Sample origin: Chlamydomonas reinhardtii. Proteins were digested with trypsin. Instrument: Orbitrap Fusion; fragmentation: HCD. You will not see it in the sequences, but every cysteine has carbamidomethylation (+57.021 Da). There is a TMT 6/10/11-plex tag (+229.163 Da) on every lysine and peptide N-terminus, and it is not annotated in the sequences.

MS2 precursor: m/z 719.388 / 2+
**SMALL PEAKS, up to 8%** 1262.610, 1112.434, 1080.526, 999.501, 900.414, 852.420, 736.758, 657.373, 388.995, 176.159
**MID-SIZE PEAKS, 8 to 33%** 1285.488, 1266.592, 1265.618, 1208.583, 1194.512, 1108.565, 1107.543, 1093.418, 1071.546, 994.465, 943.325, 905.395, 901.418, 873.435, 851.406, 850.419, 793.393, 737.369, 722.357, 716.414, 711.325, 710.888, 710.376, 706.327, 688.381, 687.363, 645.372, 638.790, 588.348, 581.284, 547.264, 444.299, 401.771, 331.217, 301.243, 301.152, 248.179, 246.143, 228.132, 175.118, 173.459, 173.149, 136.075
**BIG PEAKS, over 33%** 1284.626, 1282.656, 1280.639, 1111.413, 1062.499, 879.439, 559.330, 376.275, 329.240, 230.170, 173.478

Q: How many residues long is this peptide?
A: The peptide has 9 residues.

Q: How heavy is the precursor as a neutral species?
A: M = (m/z − 1.00728) × 2 = 1436.761 Da.

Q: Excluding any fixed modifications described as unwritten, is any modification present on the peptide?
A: Yes, this peptide carries dioxidation on M4.

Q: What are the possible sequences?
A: {"TLDM(+31.99)AGPDK": "90%"}

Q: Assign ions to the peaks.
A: y1 376.275 | y3 588.348 | y4 645.372 | y5 716.414 | y6 879.439 | y7 994.465 | y8 1107.543 | b1 331.217 | b2 444.299 | b3 559.330 | b4 722.357 | b5 793.393 | b6 850.419 | b8 1062.499 | prec-H2O++ 710.376 | intact tag 230.170

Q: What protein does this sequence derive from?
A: Intraflagellar transport protein 121 (CHLRE_11g475000v5, A8JFR3), residues 974 to 982.

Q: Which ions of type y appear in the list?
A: y1, y3, y4, y5, y6, y7 and y8.